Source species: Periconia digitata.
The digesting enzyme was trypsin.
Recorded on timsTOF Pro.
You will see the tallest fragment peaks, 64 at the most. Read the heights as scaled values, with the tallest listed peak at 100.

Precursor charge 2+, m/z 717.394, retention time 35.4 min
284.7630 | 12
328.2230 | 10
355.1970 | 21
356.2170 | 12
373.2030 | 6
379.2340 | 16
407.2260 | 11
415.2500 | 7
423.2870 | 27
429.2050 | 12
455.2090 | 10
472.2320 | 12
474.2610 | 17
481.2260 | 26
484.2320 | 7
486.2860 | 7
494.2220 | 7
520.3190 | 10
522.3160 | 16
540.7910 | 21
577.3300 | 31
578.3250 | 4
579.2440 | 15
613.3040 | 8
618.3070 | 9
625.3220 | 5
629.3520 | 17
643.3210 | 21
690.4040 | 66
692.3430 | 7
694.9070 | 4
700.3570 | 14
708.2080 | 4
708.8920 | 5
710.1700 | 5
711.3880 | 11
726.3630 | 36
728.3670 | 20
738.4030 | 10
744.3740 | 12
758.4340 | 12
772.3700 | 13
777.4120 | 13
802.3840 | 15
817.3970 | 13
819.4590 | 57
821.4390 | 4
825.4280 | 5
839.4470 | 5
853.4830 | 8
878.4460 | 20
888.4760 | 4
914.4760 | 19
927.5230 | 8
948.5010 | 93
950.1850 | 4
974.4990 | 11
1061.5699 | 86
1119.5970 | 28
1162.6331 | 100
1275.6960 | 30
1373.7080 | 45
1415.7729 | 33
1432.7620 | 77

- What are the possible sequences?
  ASITLEELGLPYK - high

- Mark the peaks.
  1162.6331	y10
948.5010	y8
1061.5699	y9
690.4040	y6
819.4590	y7
726.3630	b7-H2O
577.3300	y5
1275.6960	y11
355.1970	b4-H2O
914.4760	b9
629.3520	y11-H2O^2
744.3740	b7
407.2260	y3
328.2230	internal ITL
520.3190	y4
415.2500	internal SITL
486.2860	b5
373.2030	b4
839.4470	b8-H2O
708.8920	precursor-NH3^2